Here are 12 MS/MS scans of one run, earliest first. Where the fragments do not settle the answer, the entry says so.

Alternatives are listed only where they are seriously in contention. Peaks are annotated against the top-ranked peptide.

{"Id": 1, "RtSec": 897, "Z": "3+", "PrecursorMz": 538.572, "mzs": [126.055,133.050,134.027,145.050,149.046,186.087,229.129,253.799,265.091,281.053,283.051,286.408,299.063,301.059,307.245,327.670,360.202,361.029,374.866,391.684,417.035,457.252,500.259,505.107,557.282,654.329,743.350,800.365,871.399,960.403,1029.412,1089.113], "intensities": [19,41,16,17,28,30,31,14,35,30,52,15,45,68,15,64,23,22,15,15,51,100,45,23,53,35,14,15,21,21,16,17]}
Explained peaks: 457.252 y4; 229.129 y4^2; 186.087 b2; 360.202 y3; 871.399 y9; 391.684 y8-H2O^2; 800.365 y8; 743.350 y7
Top hit: GQEQHYAGGNDPANR
Estimated probability: 0.90

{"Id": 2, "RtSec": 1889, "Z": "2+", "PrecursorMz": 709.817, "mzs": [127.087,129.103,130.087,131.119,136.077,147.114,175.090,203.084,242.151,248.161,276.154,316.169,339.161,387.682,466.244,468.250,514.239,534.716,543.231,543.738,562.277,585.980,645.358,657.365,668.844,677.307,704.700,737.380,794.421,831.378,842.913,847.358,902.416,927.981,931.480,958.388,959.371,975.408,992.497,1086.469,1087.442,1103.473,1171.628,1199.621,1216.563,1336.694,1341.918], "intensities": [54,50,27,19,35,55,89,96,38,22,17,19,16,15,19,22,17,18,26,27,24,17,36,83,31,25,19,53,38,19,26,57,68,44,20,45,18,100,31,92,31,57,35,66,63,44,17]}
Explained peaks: 975.408 y8; 203.084 b2; 175.090 a2; 1216.563 y10; 847.358 y7; 1103.473 y9; 147.114 y1; 129.103 y1-H2O; 958.388 y8-NH3; 136.077 imm Y; 130.087 y1-NH3; 543.738 y9-NH3^2; 543.231 y9-H2O^2; 468.250 y4; 248.161 y2; 316.169 b3
Top hit: AMLQQDM[Dioxidation]TGYTK
Estimated probability: 0.90

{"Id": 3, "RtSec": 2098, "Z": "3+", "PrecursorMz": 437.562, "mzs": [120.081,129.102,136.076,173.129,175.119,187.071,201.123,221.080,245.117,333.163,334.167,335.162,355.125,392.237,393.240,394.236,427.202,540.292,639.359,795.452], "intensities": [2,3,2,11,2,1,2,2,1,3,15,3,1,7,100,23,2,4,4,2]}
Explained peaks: 173.129 a2; 540.292 y4; 639.359 y5; 201.123 b2; 427.202 y3; 175.119 y1; 795.452 y7
Top hit: SLEGEGVVLHDR
Estimated probability: 0.90

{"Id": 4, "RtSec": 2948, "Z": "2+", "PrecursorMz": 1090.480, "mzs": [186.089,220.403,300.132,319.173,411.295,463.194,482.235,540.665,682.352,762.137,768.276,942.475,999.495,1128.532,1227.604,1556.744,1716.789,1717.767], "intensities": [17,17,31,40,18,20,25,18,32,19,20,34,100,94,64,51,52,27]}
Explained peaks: 999.495 y9; 1128.532 y10; 1227.604 y11; 1716.789 y15; 1556.744 y14; 319.173 y3; 942.475 y8; 682.352 y6; 300.132 b3; 482.235 y4; 463.194 b4; 186.089 b2
Top hit: ANNYC[Carbamidomethyl]SNQVEGPYSLYSGR isolated at M+1
Estimated probability: 0.99

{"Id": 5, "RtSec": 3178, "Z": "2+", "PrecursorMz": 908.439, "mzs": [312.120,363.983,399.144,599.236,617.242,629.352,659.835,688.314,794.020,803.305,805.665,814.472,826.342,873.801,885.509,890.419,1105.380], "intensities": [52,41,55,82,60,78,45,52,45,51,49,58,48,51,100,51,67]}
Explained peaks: 885.509 y9; 599.236 b6-H2O; 629.352 y6; 617.242 b6; 814.472 y8; 312.120 b3-H2O
Top hit: EAESEAWQAGKPEATVL
Estimated probability: 0.90

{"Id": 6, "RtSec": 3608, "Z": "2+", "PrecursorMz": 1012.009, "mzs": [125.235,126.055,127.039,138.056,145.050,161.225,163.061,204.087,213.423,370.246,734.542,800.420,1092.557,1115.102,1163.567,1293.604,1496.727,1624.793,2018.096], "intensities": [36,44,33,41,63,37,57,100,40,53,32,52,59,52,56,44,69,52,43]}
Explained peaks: 1496.727 y14; 1092.557 y10; 1163.567 y11; 1624.793 y15; 1293.604 b13
Top hit: LGAGVQGFEAYEAANAQGLR isolated at M+1
Estimated probability: 0.85
Close rivals: something unlisted (prob. 0.15)

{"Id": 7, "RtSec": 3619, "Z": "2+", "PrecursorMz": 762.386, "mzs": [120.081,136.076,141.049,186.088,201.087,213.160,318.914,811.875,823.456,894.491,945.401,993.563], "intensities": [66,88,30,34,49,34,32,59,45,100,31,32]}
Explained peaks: 894.491 y8; 136.076 imm Y; 201.087 b2; 823.456 y7; 993.563 y9
Top hit: AEEEAVAAVEYITK isolated at M+1
Estimated probability: 0.90

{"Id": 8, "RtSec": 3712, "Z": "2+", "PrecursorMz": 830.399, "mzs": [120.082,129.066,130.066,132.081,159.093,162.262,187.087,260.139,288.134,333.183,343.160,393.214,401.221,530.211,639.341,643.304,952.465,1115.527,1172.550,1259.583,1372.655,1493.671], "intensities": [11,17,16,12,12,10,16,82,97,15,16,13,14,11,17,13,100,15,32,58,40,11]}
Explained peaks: 952.465 y8; 288.134 b2; 260.139 a2; 1259.583 y11; 1372.655 y12; 1172.550 y10; 639.341 y5; 1115.527 y9; 401.221 b3; 159.093 imm W; 530.211 PTDSE internal
Top hit: TWLSGYPTDSELYK
Estimated probability: 0.90

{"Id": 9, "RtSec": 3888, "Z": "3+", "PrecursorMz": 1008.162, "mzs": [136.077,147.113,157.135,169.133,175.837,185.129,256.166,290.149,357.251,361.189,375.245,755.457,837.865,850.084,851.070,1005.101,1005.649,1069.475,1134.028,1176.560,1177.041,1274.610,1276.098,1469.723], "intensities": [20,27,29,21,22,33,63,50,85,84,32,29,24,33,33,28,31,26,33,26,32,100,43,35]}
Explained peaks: 1274.610 y23^2; 357.251 y3; 361.189 AAFA internal; 256.166 b3; 290.149 AAF internal; 185.129 b2; 157.135 a2; 147.113 y1; 1176.560 y21^2; 136.077 imm Y
Top hit: IAAFAPVSGAYYQDVSEEAC[Carbamidomethyl]HPTTVPIK isolated at M+1
Estimated probability: 0.90

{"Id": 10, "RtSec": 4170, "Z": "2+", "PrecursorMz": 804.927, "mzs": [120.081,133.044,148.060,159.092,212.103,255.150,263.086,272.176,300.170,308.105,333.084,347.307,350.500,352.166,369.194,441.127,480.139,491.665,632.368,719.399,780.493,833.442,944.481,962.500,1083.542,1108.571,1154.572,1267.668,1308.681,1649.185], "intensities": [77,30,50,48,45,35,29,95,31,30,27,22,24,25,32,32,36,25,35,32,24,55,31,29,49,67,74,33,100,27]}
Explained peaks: 1308.681 y12; 272.176 a2; 120.081 imm F; 1108.571 y10; 833.442 y8; 159.092 imm W; 632.368 y6; 369.194 b3-H2O; 719.399 y7; 300.170 b2; 944.481 y9-NH3
Top hit: WLSIFQNSPTTSVK isolated at M+1
Estimated probability: 0.90

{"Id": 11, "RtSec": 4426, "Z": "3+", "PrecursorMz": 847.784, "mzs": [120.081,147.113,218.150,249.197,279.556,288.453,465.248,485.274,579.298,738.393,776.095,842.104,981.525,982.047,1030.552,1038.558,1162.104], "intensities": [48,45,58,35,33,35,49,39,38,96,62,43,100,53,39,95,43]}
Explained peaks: 981.525 y18^2; 738.393 y20^3; 1038.558 y19^2; 218.150 y2; 465.248 b4; 120.081 imm F; 147.113 y1; 1162.104 b21^2; 1030.552 y9; 579.298 b5
Top hit: VDIHNGVITSLFDVEADREVIAK isolated at M+1
Estimated probability: 0.60
Close rivals: something unlisted (prob. 0.40)

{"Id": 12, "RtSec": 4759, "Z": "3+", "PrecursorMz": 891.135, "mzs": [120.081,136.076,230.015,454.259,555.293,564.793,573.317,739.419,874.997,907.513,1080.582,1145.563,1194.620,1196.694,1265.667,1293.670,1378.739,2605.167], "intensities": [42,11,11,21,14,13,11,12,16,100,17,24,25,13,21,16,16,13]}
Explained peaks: 907.513 y9; 120.081 imm F; 1194.620 y12; 1145.563 b12; 454.259 y9^2; 1265.667 y13; 1378.739 y14; 555.293 y5; 739.419 y7; 136.076 imm Y
Top hit: YPDAGIGIVSTAFLADATPAALAAHTR isolated at M+1
Estimated probability: 0.90

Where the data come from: Species in the dataset: Lathyrus oleraceus and Aspergillus oryzae RIB40. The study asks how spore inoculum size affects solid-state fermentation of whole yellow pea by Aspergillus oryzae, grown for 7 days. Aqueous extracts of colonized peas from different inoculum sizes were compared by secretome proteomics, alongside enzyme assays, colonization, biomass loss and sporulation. Recorded for this sample: material: aqueous extract of colonized pea; time: 7 days; medium: whole yellow pea (solid-state fermentation). Cleavage enzyme: trypsin. The mass spectrometer was Orbitrap Exploris 480.